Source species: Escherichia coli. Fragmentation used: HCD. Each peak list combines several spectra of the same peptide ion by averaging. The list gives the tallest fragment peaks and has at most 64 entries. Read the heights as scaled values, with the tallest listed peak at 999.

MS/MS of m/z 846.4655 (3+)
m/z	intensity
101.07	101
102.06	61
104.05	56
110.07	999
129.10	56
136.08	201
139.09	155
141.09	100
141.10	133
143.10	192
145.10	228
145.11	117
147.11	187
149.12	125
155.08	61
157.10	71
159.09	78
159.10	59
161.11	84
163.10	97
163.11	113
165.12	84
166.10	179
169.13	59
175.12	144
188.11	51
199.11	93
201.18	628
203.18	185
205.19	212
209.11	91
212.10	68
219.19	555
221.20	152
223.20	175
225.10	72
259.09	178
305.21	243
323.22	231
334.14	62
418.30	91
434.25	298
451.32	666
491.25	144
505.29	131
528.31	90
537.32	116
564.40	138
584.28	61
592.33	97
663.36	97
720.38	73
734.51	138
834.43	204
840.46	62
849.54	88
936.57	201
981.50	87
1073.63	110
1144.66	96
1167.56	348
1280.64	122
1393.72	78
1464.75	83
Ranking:
* [iTRAQ8plex]-EASAGNFADLLAHSDGLIK[iTRAQ8plex] (high)
PTMs: an iTRAQ 8-plex tag on the N-terminus and an iTRAQ 8-plex tag on K19; From protein: Glutaredoxin 2 (grxB, P0AC59); Taxon: Escherichia coli; Residues whose order the peaks leave open: A8-D9, G16-L17
Annotation: 102.06 immonium E; 110.07 immonium H; 209.11 int. AH; 225.10 int. HS; 305.21 tag ion; 334.14 int. FAD; 434.25 b1; 451.32 y1; 505.29 b2; 528.31 y7-18^2; 537.32 y7^2; 564.40 y2; 592.33 b3; 663.36 b4; 720.38 b5; 734.51 y4; 834.43 b6; 840.46 precursor-18^3; 849.54 y5; 936.57 y6; 981.50 b7; 1073.63 y7; 1144.66 y8; 1167.56 b9; 1280.64 b10; 1393.72 b11; 1464.75 b12